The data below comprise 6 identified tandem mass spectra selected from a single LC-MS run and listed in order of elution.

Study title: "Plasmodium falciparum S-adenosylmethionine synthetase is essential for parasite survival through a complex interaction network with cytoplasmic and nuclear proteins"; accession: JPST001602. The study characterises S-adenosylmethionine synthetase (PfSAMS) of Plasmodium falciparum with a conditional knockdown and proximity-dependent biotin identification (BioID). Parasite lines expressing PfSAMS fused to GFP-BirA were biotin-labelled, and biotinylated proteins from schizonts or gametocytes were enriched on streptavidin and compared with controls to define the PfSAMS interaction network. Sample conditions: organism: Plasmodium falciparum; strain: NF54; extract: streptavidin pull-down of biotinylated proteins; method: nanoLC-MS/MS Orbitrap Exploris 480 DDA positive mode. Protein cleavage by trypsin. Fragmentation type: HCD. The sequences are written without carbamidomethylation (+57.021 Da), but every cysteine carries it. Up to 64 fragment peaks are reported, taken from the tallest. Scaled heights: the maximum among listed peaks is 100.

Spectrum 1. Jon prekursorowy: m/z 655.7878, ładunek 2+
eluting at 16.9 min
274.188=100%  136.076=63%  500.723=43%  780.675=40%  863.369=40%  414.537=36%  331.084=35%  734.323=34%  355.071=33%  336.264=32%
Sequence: YFHETDEDVR
Match confidence: very likely, 90%
Annotated peaks:
274.188=100%[y2]  136.076=63%[Y immonium]  500.723=43%[y8++]  780.675=40%[n/a]  863.369=40%[y7]  414.537=36%[n/a]  331.084=35%[n/a]  734.323=34%[y6]  355.071=33%[n/a]  336.264=32%[n/a]

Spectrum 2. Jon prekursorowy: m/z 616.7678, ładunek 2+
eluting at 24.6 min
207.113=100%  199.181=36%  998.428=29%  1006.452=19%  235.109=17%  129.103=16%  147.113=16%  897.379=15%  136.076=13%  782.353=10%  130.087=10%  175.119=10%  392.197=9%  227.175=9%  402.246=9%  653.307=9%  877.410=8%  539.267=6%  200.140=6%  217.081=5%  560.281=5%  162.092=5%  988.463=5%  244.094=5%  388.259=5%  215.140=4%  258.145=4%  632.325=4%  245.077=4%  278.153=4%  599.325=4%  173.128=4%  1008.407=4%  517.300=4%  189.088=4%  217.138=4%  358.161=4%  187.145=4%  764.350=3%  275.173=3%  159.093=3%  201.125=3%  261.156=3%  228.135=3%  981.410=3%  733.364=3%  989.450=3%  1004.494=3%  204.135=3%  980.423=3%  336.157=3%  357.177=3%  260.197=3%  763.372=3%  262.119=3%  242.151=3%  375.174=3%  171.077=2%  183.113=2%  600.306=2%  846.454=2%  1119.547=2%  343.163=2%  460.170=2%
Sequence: SFTDENFNMK
Match confidence: near certain, 99%
Annotated peaks:
207.113=100%[a2]  199.181=36%[n/a]  998.428=29%[y8]  1006.452=19%[n/a]  235.109=17%[b2]  129.103=16%[y1-H2O]  147.113=16%[y1]  897.379=15%[y7]  136.076=13%[n/a]  782.353=10%[y6]  130.087=10%[y1-NH3]  175.119=10%[n/a]  392.197=9%[y3]  227.175=9%[n/a]  402.246=9%[n/a]  653.307=9%[y5]  877.410=8%[n/a]  539.267=6%[y4]  200.140=6%[n/a]  217.081=5%[TD internal]  560.281=5%[n/a]  162.092=5%[n/a]  988.463=5%[n/a]  244.094=5%[EN internal]  388.259=5%[n/a]  215.140=4%[n/a]  258.145=4%[n/a]  632.325=4%[n/a]  245.077=4%[DE internal]  278.153=4%[y2]  599.325=4%[n/a]  173.128=4%[n/a]  1008.407=4%[n/a]  517.300=4%[n/a]  189.088=4%[TD-CO internal]  217.138=4%[n/a]  358.161=4%[n/a]  187.145=4%[n/a]  764.350=3%[n/a]  275.173=3%[n/a]  159.093=3%[n/a]  201.125=3%[n/a]  261.156=3%[n/a]  228.135=3%[n/a]  981.410=3%[n/a]  733.364=3%[n/a]  989.450=3%[n/a]  1004.494=3%[n/a]  204.135=3%[n/a]  980.423=3%[y8-H2O]  336.157=3%[b3]  357.177=3%[n/a]  260.197=3%[n/a]  763.372=3%[n/a]  262.119=3%[NF internal]  242.151=3%[n/a]  375.174=3%[y3-NH3]  171.077=2%[n/a]  183.113=2%[n/a]  600.306=2%[n/a]  846.454=2%[n/a]  1119.547=2%[n/a]  343.163=2%[n/a]  460.170=2%[TDEN internal]

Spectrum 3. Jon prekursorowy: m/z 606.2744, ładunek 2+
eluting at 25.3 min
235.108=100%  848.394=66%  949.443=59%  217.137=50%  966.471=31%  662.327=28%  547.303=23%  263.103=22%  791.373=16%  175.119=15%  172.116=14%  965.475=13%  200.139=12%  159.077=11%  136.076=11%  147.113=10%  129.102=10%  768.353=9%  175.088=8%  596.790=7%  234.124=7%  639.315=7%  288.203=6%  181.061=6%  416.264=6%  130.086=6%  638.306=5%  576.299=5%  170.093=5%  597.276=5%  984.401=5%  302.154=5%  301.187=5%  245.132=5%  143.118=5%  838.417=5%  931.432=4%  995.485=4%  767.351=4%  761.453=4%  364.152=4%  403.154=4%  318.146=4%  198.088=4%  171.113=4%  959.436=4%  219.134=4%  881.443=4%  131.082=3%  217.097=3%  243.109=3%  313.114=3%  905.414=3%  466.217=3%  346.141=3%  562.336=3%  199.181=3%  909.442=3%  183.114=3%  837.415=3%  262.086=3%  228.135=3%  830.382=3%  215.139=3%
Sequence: DFTGEDMQLR
Match confidence: near certain, 99%
Annotated peaks:
235.108=100%[a2]  848.394=66%[y7]  949.443=59%[y8]  217.137=50%[n/a]  966.471=31%[n/a]  662.327=28%[y5]  547.303=23%[y4]  263.103=22%[b2]  791.373=16%[y6]  175.119=15%[y1]  172.116=14%[n/a]  965.475=13%[n/a]  200.139=12%[n/a]  159.077=11%[TG internal]  136.076=11%[n/a]  147.113=10%[n/a]  129.102=10%[n/a]  768.353=9%[n/a]  175.088=8%[n/a]  596.790=7%[n/a]  234.124=7%[n/a]  639.315=7%[n/a]  288.203=6%[y2]  181.061=6%[n/a]  416.264=6%[y3]  130.086=6%[n/a]  638.306=5%[n/a]  576.299=5%[n/a]  170.093=5%[n/a]  597.276=5%[n/a]  984.401=5%[n/a]  302.154=5%[n/a]  301.187=5%[n/a]  245.132=5%[n/a]  143.118=5%[n/a]  838.417=5%[n/a]  931.432=4%[y8-H2O]  995.485=4%[n/a]  767.351=4%[n/a]  761.453=4%[n/a]  364.152=4%[b3]  403.154=4%[n/a]  318.146=4%[n/a]  198.088=4%[n/a]  171.113=4%[n/a]  959.436=4%[n/a]  219.134=4%[n/a]  881.443=4%[n/a]  131.082=3%[TG-CO internal]  217.097=3%[n/a]  243.109=3%[n/a]  313.114=3%[n/a]  905.414=3%[n/a]  466.217=3%[y8-H2O++]  346.141=3%[b3-H2O]  562.336=3%[n/a]  199.181=3%[n/a]  909.442=3%[n/a]  183.114=3%[n/a]  837.415=3%[n/a]  262.086=3%[n/a]  228.135=3%[n/a]  830.382=3%[y7-H2O]  215.139=3%[n/a]
Likely also present: MIGANFSNEVK [z=2] - y1 147.113, b2 245.132, b3 302.154, y5 576.299, y7 837.415, y9 965.475

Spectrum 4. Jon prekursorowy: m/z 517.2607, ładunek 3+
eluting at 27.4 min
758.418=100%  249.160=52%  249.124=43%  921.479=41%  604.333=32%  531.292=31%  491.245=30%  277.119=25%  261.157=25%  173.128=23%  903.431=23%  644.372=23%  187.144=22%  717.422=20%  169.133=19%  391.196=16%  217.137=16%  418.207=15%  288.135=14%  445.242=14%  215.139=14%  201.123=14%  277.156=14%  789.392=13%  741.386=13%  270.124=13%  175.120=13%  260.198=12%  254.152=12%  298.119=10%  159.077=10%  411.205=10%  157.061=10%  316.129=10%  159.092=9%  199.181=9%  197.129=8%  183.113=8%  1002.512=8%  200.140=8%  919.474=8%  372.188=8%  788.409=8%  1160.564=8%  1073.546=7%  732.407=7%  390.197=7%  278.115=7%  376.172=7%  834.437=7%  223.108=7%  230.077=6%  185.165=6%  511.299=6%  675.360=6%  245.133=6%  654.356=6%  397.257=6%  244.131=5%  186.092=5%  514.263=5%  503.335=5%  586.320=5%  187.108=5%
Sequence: FEISAVDNYNHLK
Match confidence: near certain, 99%
Annotated peaks:
758.418=100%[n/a]  249.160=52%[n/a]  249.124=43%[a2]  921.479=41%[n/a]  604.333=32%[n/a]  531.292=31%[n/a]  491.245=30%[n/a]  277.119=25%[b2]  261.157=25%[n/a]  173.128=23%[n/a]  903.431=23%[y7]  644.372=23%[n/a]  187.144=22%[n/a]  717.422=20%[n/a]  169.133=19%[n/a]  391.196=16%[n/a]  217.137=16%[n/a]  418.207=15%[n/a]  288.135=14%[n/a]  445.242=14%[n/a]  215.139=14%[n/a]  201.123=14%[n/a]  277.156=14%[n/a]  789.392=13%[n/a]  741.386=13%[n/a]  270.124=13%[n/a]  175.120=13%[n/a]  260.198=12%[y2]  254.152=12%[n/a]  298.119=10%[n/a]  159.077=10%[n/a]  411.205=10%[n/a]  157.061=10%[n/a]  316.129=10%[n/a]  159.092=9%[n/a]  199.181=9%[n/a]  197.129=8%[n/a]  183.113=8%[n/a]  1002.512=8%[y8]  200.140=8%[n/a]  919.474=8%[n/a]  372.188=8%[b3-H2O]  788.409=8%[y6]  1160.564=8%[y10]  1073.546=7%[y9]  732.407=7%[n/a]  390.197=7%[b3]  278.115=7%[n/a]  376.172=7%[n/a]  834.437=7%[n/a]  223.108=7%[n/a]  230.077=6%[n/a]  185.165=6%[n/a]  511.299=6%[y4]  675.360=6%[n/a]  245.133=6%[n/a]  654.356=6%[n/a]  397.257=6%[y3]  244.131=5%[n/a]  186.092=5%[n/a]  514.263=5%[n/a]  503.335=5%[n/a]  586.320=5%[n/a]  187.108=5%[n/a]

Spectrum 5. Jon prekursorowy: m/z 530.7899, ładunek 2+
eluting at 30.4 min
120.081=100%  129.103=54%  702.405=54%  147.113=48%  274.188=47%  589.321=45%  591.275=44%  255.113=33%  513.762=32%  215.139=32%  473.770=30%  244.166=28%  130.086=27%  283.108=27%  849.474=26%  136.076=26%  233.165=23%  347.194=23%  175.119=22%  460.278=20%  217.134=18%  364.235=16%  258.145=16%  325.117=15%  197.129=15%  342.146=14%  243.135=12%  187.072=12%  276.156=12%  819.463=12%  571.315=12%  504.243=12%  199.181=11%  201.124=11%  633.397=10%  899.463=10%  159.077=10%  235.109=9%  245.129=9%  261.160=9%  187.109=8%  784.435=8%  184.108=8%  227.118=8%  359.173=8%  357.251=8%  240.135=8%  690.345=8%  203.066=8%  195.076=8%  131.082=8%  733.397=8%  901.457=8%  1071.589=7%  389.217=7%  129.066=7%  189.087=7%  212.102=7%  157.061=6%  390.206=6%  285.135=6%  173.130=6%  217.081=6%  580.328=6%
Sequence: NPFLEIAEK
Match confidence: near certain, 99%
Annotated peaks:
120.081=100%[F immonium]  129.103=54%[y1-H2O]  702.405=54%[y6]  147.113=48%[y1]  274.188=47%[n/a]  589.321=45%[y5]  591.275=44%[n/a]  255.113=33%[n/a]  513.762=32%[n/a]  215.139=32%[n/a]  473.770=30%[y8++]  244.166=28%[n/a]  130.086=27%[y1-NH3]  283.108=27%[n/a]  849.474=26%[y7]  136.076=26%[n/a]  233.165=23%[n/a]  347.194=23%[y3]  175.119=22%[n/a]  460.278=20%[y4]  217.134=18%[n/a]  364.235=16%[n/a]  258.145=16%[y2-H2O]  325.117=15%[n/a]  197.129=15%[n/a]  342.146=14%[b3-NH3]  243.135=12%[n/a]  187.072=12%[n/a]  276.156=12%[y2]  819.463=12%[n/a]  571.315=12%[y5-H2O]  504.243=12%[n/a]  199.181=11%[n/a]  201.124=11%[n/a]  633.397=10%[n/a]  899.463=10%[n/a]  159.077=10%[n/a]  235.109=9%[n/a]  245.129=9%[n/a]  261.160=9%[n/a]  187.109=8%[n/a]  784.435=8%[n/a]  184.108=8%[a2]  227.118=8%[n/a]  359.173=8%[b3]  357.251=8%[n/a]  240.135=8%[n/a]  690.345=8%[n/a]  203.066=8%[n/a]  195.076=8%[b2-NH3]  131.082=8%[n/a]  733.397=8%[n/a]  901.457=8%[n/a]  1071.589=7%[n/a]  389.217=7%[n/a]  129.066=7%[n/a]  189.087=7%[n/a]  212.102=7%[b2]  157.061=6%[n/a]  390.206=6%[FLE internal]  285.135=6%[n/a]  173.130=6%[n/a]  217.081=6%[n/a]  580.328=6%[n/a]
Likely also present: LLHFSVSDVSDDVR [z=3] - y1 175.119, y2 274.188, b3 364.235, y3 389.217, y4 504.243, y5 591.275, y6 690.345, b7 784.435, b8 899.463

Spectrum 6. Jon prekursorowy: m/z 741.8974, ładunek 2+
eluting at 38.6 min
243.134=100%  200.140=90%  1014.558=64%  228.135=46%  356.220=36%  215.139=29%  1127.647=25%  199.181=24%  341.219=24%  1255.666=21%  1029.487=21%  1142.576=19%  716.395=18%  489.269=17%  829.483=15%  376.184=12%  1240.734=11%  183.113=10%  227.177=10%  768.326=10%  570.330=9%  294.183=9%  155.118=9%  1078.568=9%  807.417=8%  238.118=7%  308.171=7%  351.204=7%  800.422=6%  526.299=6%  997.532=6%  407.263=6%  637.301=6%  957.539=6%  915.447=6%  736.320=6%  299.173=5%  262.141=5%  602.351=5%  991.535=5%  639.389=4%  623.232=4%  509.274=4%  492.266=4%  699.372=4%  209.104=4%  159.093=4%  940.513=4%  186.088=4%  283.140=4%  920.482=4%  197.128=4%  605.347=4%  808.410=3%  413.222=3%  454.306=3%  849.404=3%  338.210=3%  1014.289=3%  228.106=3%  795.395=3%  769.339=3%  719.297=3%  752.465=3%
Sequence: NILLNDTEYLFK
Match confidence: near certain, 99%
Annotated peaks:
243.134=100%[n/a]  200.140=90%[a2]  1014.558=64%[n/a]  228.135=46%[b2]  356.220=36%[n/a]  215.139=29%[n/a]  1127.647=25%[n/a]  199.181=24%[n/a]  341.219=24%[b3]  1255.666=21%[y10]  1029.487=21%[y8]  1142.576=19%[y9]  716.395=18%[n/a]  489.269=17%[n/a]  829.483=15%[n/a]  376.184=12%[n/a]  1240.734=11%[n/a]  183.113=10%[n/a]  227.177=10%[n/a]  768.326=10%[n/a]  570.330=9%[y4]  294.183=9%[y2]  155.118=9%[n/a]  1078.568=9%[n/a]  807.417=8%[n/a]  238.118=7%[n/a]  308.171=7%[n/a]  351.204=7%[n/a]  800.422=6%[y6]  526.299=6%[n/a]  997.532=6%[n/a]  407.263=6%[y3]  637.301=6%[n/a]  957.539=6%[n/a]  915.447=6%[y7]  736.320=6%[n/a]  299.173=5%[n/a]  262.141=5%[n/a]  602.351=5%[n/a]  991.535=5%[n/a]  639.389=4%[n/a]  623.232=4%[n/a]  509.274=4%[n/a]  492.266=4%[n/a]  699.372=4%[y5]  209.104=4%[n/a]  159.093=4%[n/a]  940.513=4%[n/a]  186.088=4%[n/a]  283.140=4%[n/a]  920.482=4%[n/a]  197.128=4%[n/a]  605.347=4%[n/a]  808.410=3%[n/a]  413.222=3%[n/a]  454.306=3%[b4]  849.404=3%[n/a]  338.210=3%[n/a]  1014.289=3%[n/a]  228.106=3%[n/a]  795.395=3%[n/a]  769.339=3%[n/a]  719.297=3%[n/a]  752.465=3%[n/a]